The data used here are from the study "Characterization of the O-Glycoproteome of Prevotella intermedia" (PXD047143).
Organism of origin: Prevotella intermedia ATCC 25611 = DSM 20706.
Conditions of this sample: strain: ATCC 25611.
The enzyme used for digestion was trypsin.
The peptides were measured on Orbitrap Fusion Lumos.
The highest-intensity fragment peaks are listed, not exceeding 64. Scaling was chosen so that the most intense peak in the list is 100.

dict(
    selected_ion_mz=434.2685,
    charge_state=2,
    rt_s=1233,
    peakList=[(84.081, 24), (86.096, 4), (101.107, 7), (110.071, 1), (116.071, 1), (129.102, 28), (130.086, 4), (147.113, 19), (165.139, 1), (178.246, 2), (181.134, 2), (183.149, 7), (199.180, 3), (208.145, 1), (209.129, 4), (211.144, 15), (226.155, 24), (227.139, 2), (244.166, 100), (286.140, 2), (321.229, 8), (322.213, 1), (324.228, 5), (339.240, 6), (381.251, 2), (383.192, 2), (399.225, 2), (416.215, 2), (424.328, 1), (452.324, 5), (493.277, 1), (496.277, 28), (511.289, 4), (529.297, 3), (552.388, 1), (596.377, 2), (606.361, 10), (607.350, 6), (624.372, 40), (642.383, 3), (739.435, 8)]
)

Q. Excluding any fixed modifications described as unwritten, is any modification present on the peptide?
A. Yes; deamidation on N6.

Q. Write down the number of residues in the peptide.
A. It contains 8 residues.

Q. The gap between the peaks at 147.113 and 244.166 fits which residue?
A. A difference of 97.053 is observed; it matches proline (P), residue mass 97.053.

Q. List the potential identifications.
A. KPLIGN[Deamidated]PK
Match probability: 99%
Not ruled out: none close

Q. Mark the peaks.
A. 244.17 -> y2, 624.37 -> b6, 129.10 -> y1-H2O, 496.28 -> int. PLIGN[Deamidated], 84.08 -> imm. K-NH3, 226.16 -> b2, 147.11 -> y1, 211.14 -> int. PL, 606.36 -> b6-H2O, 739.44 -> y7, 321.23 -> b3-H2O, 101.11 -> a1, 183.15 -> int. PL-CO, 339.24 -> b3, 607.35 -> b6-NH3, 452.32 -> b4, 324.23 -> int. PLI, 130.09 -> y1-NH3, 209.13 -> b2-NH3, 86.10 -> imm. L/I, 642.38 -> y6, 529.30 -> y5, 286.14 -> int. IGN[Deamidated], 227.14 -> y2-NH3, 383.19 -> int. IGN[Deamidated]P, 399.23 -> int. LIGN[Deamidated], 416.22 -> y4, 381.25 -> int. PLIG, 596.38 -> a6, 208.15 -> b2-H2O, 424.33 -> a4, 322.21 -> b3-NH3